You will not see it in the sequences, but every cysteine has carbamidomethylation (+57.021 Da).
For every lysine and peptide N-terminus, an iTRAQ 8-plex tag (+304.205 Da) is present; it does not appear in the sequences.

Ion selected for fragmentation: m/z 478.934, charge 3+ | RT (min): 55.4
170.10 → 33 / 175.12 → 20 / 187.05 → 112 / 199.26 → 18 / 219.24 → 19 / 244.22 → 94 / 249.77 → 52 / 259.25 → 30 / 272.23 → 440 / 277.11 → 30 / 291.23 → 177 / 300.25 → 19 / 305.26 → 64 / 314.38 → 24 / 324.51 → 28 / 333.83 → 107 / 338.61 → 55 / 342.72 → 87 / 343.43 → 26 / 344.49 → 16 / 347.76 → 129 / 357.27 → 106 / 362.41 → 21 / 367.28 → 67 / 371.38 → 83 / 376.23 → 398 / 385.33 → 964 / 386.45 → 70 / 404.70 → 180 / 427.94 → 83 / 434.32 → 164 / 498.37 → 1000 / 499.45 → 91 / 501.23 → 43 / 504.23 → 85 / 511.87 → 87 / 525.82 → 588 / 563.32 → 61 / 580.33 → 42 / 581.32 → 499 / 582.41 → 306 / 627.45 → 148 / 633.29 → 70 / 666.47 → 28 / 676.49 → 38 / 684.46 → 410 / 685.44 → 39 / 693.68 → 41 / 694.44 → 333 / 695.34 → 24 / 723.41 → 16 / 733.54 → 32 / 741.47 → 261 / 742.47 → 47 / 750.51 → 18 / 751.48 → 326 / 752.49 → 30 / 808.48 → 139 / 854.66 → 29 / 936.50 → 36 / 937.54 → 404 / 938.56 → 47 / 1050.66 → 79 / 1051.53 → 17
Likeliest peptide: EM[+15.9949]LGGEIIPR, 0.99
Modifications: oxidation on M2
Chemical formula: C55[13C]7H107N16[15N]O19S
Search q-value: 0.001
Source protein: DNA damage-binding protein 1 (Ddb1, Q9ESW0)
Protein positions: 580-589
Assigned peaks:
170.10 → 33 = ? / 175.12 → 20 = ? / 187.05 → 112 = ? / 199.26 → 18 = ? / 219.24 → 19 = ? / 244.22 → 94 = ? / 249.77 → 52 = y4²⁺ / 259.25 → 30 = ? / 272.23 → 440 = y2 / 277.11 → 30 = ? / 291.23 → 177 = b2²⁺ / 300.25 → 19 = ? / 305.26 → 64 = y5-H2O²⁺ / 314.38 → 24 = y5²⁺ / 324.51 → 28 = ? / 333.83 → 107 = y6-H2O²⁺ / 338.61 → 55 = ? / 342.72 → 87 = y6²⁺ / 343.43 → 26 = ? / 344.49 → 16 = ? / 347.76 → 129 = b3²⁺ / 357.27 → 106 = ? / 362.41 → 21 = y7-H2O²⁺ / 367.28 → 67 = y3-H2O / 371.38 → 83 = y7²⁺ / 376.23 → 398 = b4²⁺ / 385.33 → 964 = y3 / 386.45 → 70 = y3 M+1 / 404.70 → 180 = b5²⁺ / 427.94 → 83 = y8²⁺ / 434.32 → 164 = b1 / 498.37 → 1000 = y4 / 499.45 → 91 = y4 M+1 / 501.23 → 43 = ? / 504.23 → 85 = ? / 511.87 → 87 = ? / 525.82 → 588 = b7²⁺ / 563.32 → 61 = b2-H2O / 580.33 → 42 = ? / 581.32 → 499 = b2 / 582.41 → 306 = ? / 627.45 → 148 = y5 / 633.29 → 70 = ? / 666.47 → 28 = ? / 676.49 → 38 = b3-H2O / 684.46 → 410 = y6 / 685.44 → 39 = y6 M+1 / 693.68 → 41 = ? / 694.44 → 333 = b3 / 695.34 → 24 = b3 M+1 / 723.41 → 16 = ? / 733.54 → 32 = b4-H2O / 741.47 → 261 = y7 / 742.47 → 47 = y7 M+1 / 750.51 → 18 = ? / 751.48 → 326 = b4 / 752.49 → 30 = b4 M+1 / 808.48 → 139 = b5 / 854.66 → 29 = y8 / 936.50 → 36 = ? / 937.54 → 404 = b6 / 938.56 → 47 = b6 M+1 / 1050.66 → 79 = b7 / 1051.53 → 17 = b7 M+1

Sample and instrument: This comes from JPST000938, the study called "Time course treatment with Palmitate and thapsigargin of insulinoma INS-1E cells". Source organism: Rattus rattus. The sample: material: INS-1E insulinoma cells; strain: INS-1E. Proteolytic enzyme: trypsin. For these measurements the instrument was LTQ Orbitrap Velos and fragmentation was done by CID. The fragment scans are low resolution (about ±0.5 m/z).